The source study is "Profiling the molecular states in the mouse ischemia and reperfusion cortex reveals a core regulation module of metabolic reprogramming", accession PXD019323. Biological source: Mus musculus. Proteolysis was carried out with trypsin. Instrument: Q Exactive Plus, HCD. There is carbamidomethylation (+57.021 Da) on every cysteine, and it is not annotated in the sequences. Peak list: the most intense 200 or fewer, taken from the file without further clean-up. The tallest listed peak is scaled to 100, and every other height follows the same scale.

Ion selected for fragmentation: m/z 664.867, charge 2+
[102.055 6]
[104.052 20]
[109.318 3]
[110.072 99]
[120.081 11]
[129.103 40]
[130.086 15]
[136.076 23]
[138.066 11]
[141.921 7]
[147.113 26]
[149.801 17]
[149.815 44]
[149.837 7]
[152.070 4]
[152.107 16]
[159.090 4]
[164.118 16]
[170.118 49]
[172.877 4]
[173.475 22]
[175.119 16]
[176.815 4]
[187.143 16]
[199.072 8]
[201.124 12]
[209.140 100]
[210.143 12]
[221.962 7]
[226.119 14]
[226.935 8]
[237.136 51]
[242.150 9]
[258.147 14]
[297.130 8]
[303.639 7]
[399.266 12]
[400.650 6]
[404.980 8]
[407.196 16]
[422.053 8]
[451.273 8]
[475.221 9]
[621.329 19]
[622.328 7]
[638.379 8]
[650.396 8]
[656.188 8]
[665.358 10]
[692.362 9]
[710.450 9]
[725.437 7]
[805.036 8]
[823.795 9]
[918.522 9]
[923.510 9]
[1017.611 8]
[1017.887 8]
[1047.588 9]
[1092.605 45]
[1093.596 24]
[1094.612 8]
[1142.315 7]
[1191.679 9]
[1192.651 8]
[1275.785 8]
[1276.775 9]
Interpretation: HVSSLLAK[hydroxyisobutyryl]MEK
Confidence in the match: 0.90
Lower-ranked matches: nothing close
Mods: hydroxyisobutyrylation on K8; Formula: C58H101N15O18S; Monoisotopic mass: 1327.7170 Da; Share of listed intensity explained: 49%; Bonds covered: 7 of 10; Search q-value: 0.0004; Protein match: Cytospin-B (Specc1, Q5SXY1); Protein positions: 614-624; Taxon: Mus musculus; Observed mass: 1327.719 Da
Fragment ions: {"147.113": "y1", "407.196": "y3", "621.329": "y4", "692.362": "y5", "918.522": "y7", "1092.605": "y9", "1191.679": "y10", "237.136": "b2", "129.103": "y1-H2O", "130.086": "y1-NH3", "258.147": "y2-H2O", "209.140": "a2", "201.124": "int. SL", "475.221": "int. K[hydroxyisobutyryl]ME", "102.055": "Imm-E", "104.052": "Imm-M", "110.072": "Imm-H", "210.143": "a2 iso1", "622.328": "y4 iso1"}